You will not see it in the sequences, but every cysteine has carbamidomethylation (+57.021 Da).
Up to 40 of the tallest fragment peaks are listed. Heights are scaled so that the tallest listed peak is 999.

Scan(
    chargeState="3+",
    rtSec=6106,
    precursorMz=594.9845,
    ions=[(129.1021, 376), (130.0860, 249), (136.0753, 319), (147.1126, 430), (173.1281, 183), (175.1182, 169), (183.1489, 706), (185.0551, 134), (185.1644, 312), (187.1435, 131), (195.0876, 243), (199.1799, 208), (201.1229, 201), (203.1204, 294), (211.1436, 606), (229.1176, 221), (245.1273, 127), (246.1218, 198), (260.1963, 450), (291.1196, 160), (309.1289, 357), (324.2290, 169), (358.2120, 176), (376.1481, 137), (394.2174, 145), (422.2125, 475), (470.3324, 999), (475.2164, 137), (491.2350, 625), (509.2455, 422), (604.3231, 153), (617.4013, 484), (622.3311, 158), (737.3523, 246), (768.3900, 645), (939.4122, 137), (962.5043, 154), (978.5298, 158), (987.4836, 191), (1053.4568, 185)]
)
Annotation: y1-H2O at 129.1021, y1-NH3 at 130.0860, y1 at 147.1126, int LS-CO at 173.1281, int PI-CO at 183.1489, y3++ at 187.1435, b2 at 195.0876, int LS at 201.1229, int PI at 211.1436, int ID at 229.1176, int FP at 245.1273, b5-H2O++ at 246.1218, y2 at 260.1963, b3-H2O at 291.1196, b3 at 309.1289, int PII at 324.2290, int LFP at 358.2120, a4 at 394.2174, b4 at 422.2125, y4 at 470.3324, b5-H2O at 491.2350, b5 at 509.2455, b6-H2O at 604.3231, y5 at 617.4013, b6 at 622.3311, b7 at 737.3523, b9 at 939.4122, b10 at 1053.4568
Top hit: HGNLSIDSDNLFPIIK - 0.99
Modifications: none | Matched intensity: 76% | Bonds covered: 13 of 15 | Precursor neutral mass: 1781.932 Da | Residues whose order the peaks leave open: H1-G2, S8-D9

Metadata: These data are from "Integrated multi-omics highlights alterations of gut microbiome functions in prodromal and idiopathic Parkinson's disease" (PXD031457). Multi-omics study (metagenomics, metatranscriptomics, metabolomics and metaproteomics) of fecal microbiomes from people with Parkinson's disease, people with idiopathic REM sleep behaviour disorder (a prodrome of Parkinson's disease) and healthy controls. These runs are label-free metaproteomics of stool samples, aimed at functional differences of the gut microbiome between the groups. The proteins underwent trypsin digestion. Mass spectrometer: Q Exactive HF.